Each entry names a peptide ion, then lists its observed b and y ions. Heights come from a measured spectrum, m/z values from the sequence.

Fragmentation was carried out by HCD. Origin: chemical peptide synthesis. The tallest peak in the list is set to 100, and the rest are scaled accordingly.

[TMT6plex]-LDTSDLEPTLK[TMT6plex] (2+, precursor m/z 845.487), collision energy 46
343.254(29) b1 | 376.276(39) y1 | 458.281(77) b2 | 489.360(18) y2 | 559.329(12) b3 | 590.407(7) y3 | 646.361(11) b4 | 687.460(26) y4 | 761.388(100) b5 | 816.503(1) y5 |
874.472(11) b6 | 929.587(1) y6 | 1003.515(7) b7

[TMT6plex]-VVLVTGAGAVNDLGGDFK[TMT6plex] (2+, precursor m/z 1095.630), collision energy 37
329.239(81) b1 | 376.276(27) y1 | 428.307(95) b2 | 523.344(77) y2 | 541.391(100) b3 | 638.371(7) y3 | 640.460(48) b4 | 695.393(10) y4 | 741.507(17) b5 | 752.414(22) y5 |
798.529(11) b6 | 865.498(27) y6 | 869.566(11) b7 | 926.587(8) b8 | 980.525(6) y7 | 997.624(8) b9 | 1094.568(11) y8 | 1096.693(4) b10 | 1193.636(5) y9 | 1210.736(1) b11 |
1264.673(2) y10 | 1321.695(6) y11 | 1325.763(4) b12 | 1392.732(2) y12 | 1449.754(5) y13 | 1550.801(5) y14 | 1649.870(1) y15

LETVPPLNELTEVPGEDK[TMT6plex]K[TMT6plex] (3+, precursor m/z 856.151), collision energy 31
243.134(15) b2 | 344.182(19) b3 | 367.270(8) y2++ | 376.276(8) y1 | 566.342(12) y6++ | 730.922(8) y9++ | 733.534(4) y2 | 787.464(8) y10++ | 851.985(4) y11++ | 909.006(8) y12++ |
965.549(4) y13++ | 993.525(8) b9 | 1014.075(15) y14++ | 1062.601(100) y15++ | 1131.677(23) y6 | 1230.746(4) y7

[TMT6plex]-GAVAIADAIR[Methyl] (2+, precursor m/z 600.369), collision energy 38
189.135(100) y1 | 287.192(15) b1 | 302.219(16) y2 | 358.229(26) b2 | 373.256(90) y3 | 457.297(30) b3 | 488.283(3) y4 | 528.334(60) b4 | 559.320(7) y5 | 641.418(25) b5 |
672.404(5) y6 | 712.456(9) b6 | 743.441(13) y7 | 827.482(58) b7 | 842.509(8) y8 | 898.520(33) b8 | 913.547(6) y9 | 1011.604(7) b9